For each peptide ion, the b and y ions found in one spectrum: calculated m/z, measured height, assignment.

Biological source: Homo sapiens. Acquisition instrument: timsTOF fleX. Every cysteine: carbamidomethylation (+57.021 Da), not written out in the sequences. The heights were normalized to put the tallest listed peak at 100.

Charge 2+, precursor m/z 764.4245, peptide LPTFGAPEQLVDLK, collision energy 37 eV
312.192	69	b3+
375.224	85	y3+
474.292	100	y4+
516.282	49	b5+
587.319	62	b6+
684.372	22	b7+
715.435	52	y6+
813.414	9	b8+
844.477	25	y7+
941.473	14	b9+
941.530	63	y8+
1012.567	46	y9+
1054.557	50	b10+
1069.589	98	y10+
1153.625	43	b11+
1216.657	42	y11+
1268.652	49	b12+
1317.705	19	y12+
1414.758	22	y13+

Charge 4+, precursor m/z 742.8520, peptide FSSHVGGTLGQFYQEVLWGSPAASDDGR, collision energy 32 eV
310.635	61	y6++
347.167	48	y3+
394.680	58	y8++
438.196	65	y9++
443.725	39	b9++
462.194	33	y4+
536.265	72	b11++
549.226	34	y5+
558.267	26	b5+
559.747	48	y11++
609.799	56	b12++
615.289	38	b6+
616.289	47	y12++
620.263	46	y6+
665.823	44	y13++
672.310	20	b7+
691.301	56	y7+
691.330	43	b13++
755.360	45	b14++
773.358	36	b8+
788.353	90	y8+
794.374	45	y15++
819.881	49	b15++
869.415	100	b16++
875.385	53	y9+
875.905	53	y16++
886.442	38	b9+
925.957	91	b17++
932.407	65	y10+
943.463	18	b10+
949.439	39	y17++
1047.508	36	b19++
1071.522	55	b11+
1091.024	57	b20++
1118.486	42	y11+
1175.069	41	b22++
1218.590	19	b12+
1231.570	14	y12+
1330.639	48	y13+
1381.654	41	b13+
1509.712	39	b14+

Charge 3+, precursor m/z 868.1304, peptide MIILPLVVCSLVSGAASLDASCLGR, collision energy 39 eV
245.132	39	b2+
345.224	47	y3+
358.216	93	b3+
389.679	59	y7++
471.300	62	b4+
505.255	28	y4+
560.774	71	y11++
568.353	19	b5+
589.285	31	y12++
592.287	35	y5+
632.801	40	y13++
663.324	44	y6+
681.437	31	b6+
682.335	57	y14++
778.351	97	y7+
780.505	47	b7+
879.574	30	b8+
891.435	62	y8+
911.943	62	y18++
978.467	100	y9+
1039.604	56	b9+
1049.504	49	y10+
1066.546	89	y21++
1120.542	26	y11+
1123.088	31	y22++
1126.636	9	b10+
1177.563	24	y12+
1239.720	46	b11+
1264.595	28	y13+
1363.663	35	y14+

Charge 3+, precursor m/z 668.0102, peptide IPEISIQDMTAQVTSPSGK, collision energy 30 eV
388.219	51	y4+
437.735	25	y9++
453.271	40	b4+
475.251	84	y5+
488.259	63	y10++
540.303	20	b5+
576.299	58	y6+
653.387	55	b6+
675.367	100	y7+
781.445	59	b7+
803.426	75	y8+
874.463	58	y9+
896.443	9	y17++
896.472	18	b8+
975.511	60	y10+
1027.513	49	b9+
1128.561	19	b10+
1199.598	37	b11+

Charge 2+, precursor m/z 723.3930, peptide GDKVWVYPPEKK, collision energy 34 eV
275.208	53	y2+
301.151	50	b3+
400.219	64	b4+
501.303	33	y4+
586.298	72	b5+
598.356	96	y5+
685.367	57	b6+
761.419	100	y6+
848.430	91	b7+
860.488	62	y7+
945.483	35	b8+
1046.567	47	y8+
1145.635	50	y9+
1299.673	18	b11+

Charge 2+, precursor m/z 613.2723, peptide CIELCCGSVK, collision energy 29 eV
246.181	70	y2+
274.122	78	b2+
390.235	49	y4+
403.165	42	b3+
516.249	23	b4+
550.265	63	y5+
676.279	50	b5+
710.296	73	y6+
823.380	84	y7+
836.310	9	b6+
893.331	26	b7+
952.423	100	y8+
980.363	64	b8+
1065.507	21	y9+
1079.432	18	b9+

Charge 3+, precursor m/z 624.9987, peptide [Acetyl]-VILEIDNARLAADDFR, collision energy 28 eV
322.187	22	y2+
404.203	39	y7++
437.214	54	y3+
482.254	20	y8++
497.297	23	b4+
533.798	33	b9++
552.241	28	y4+
574.794	27	y10++
590.340	36	b10++
610.381	30	b5+
623.278	69	y5+
625.859	24	b11++
694.315	100	y6+
725.408	43	b6+
807.400	72	y7+
839.451	16	b7+
910.488	58	b8+
963.501	34	y8+
1066.589	10	b9+
1148.581	9	y10+
1263.608	29	y11+

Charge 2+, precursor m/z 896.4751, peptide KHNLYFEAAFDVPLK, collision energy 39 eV
266.161	77	b2+
357.250	50	y3+
380.204	72	b3+
456.318	58	y4+
571.345	100	y5+
656.352	49	b5+
718.413	57	y6+
789.451	63	y7+
860.488	43	y8+
932.462	24	b7+
989.530	32	y9+
1003.500	35	b8+
1136.599	38	y10+
1299.662	36	y11+
1336.632	21	b11+
1412.746	9	y12+
1435.700	42	b12+
1526.789	43	y13+